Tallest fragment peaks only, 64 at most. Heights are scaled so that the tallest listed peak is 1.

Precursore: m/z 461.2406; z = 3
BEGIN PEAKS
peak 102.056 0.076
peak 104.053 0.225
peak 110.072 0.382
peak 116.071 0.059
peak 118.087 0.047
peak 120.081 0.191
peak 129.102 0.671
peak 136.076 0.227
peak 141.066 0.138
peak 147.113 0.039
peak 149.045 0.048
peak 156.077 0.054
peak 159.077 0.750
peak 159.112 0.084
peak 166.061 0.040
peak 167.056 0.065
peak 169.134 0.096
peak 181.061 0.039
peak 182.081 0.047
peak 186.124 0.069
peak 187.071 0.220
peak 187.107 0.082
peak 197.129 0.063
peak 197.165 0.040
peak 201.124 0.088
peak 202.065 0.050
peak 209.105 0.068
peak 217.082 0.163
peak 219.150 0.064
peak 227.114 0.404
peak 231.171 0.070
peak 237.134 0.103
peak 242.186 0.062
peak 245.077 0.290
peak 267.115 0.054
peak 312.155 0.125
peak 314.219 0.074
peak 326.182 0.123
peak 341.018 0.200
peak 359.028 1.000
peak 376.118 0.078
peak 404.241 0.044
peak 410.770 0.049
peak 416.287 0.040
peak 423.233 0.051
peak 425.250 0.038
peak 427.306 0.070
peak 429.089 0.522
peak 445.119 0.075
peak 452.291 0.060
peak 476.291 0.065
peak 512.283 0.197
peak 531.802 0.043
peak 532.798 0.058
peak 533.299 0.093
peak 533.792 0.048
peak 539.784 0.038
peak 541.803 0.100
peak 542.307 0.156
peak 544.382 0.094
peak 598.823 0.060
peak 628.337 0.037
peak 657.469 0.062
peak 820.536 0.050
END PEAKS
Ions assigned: y1 at 118.087, y2 at 231.171, y4 at 416.287, y5 at 544.382, y6 at 657.469, y7 at 820.536, y7++ at 410.770, y8++ at 476.291, b2 at 187.071, y9-H2O++ at 531.802, a2 at 159.077, internal KGK at 314.219, internal DEM at 376.118, internal LKGK at 427.306, E immonium at 102.056, M immonium at 104.053, Y immonium at 136.076
Possible peptides:
1. DADEMYLKGKLV (prob. 99%)
Modifications: none
Theoretical neutral mass: 1380.6959 Da
Mass error: +2.9 ppm
Explained intensity: 25%
Bonds covered: 8 of 11
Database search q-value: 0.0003
Observed mass: 1380.700 Da

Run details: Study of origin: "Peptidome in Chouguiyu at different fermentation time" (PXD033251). Origin (species): Siniperca chuatsi. Conditions of this sample: material: fermented fish (Chouguiyu); treatment: spontaneous fermentation; time: 8 days fermentation; extract: peptide extract (0.01 M HCl, ethanol deproteinised). The peptides were analyzed without enzymatic digestion. Fragmentation by HCD; spectra measured on Q Exactive HF.